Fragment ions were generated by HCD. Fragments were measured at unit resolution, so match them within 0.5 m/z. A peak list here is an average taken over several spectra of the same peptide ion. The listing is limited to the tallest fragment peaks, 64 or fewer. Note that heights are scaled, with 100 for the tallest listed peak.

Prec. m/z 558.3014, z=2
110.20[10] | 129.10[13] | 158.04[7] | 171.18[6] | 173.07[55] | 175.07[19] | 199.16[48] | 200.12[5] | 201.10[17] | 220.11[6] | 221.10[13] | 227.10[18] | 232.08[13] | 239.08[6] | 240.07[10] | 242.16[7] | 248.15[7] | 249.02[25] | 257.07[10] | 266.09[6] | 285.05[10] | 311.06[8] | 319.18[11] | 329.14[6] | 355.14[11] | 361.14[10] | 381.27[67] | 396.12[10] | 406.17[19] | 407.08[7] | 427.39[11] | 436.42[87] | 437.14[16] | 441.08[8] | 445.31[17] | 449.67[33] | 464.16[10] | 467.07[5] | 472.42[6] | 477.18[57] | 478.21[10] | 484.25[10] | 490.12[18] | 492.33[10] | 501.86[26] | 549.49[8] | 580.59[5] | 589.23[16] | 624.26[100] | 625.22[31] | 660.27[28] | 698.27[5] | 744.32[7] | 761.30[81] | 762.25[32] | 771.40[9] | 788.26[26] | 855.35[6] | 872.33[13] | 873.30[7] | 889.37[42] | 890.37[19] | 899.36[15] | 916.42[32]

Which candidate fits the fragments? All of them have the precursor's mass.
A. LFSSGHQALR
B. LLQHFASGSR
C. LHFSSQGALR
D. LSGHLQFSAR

Which one? B, LLQHFASGSR.

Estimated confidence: firm, 99%
Ion assignments: 158.04 y1-NH3; 175.07 y1; 199.16 a2; 227.10 b2; 239.08 y5^2; 319.18 y3; 355.14 b3; 381.27 y7^2; 406.17 y4; 407.08 y4+i; 445.31 y8^2; 464.16 a4; 477.18 y5; 478.21 y5+i; 492.33 b4; 501.86 y9^2; 549.49 p-H2O^2; 624.26 y6; 625.22 y6+i; 744.32 y7-NH3; 761.30 y7; 762.25 y7+i; 872.33 y8-NH3; 873.30 y8-NH3+i; 889.37 y8; 890.37 y8+i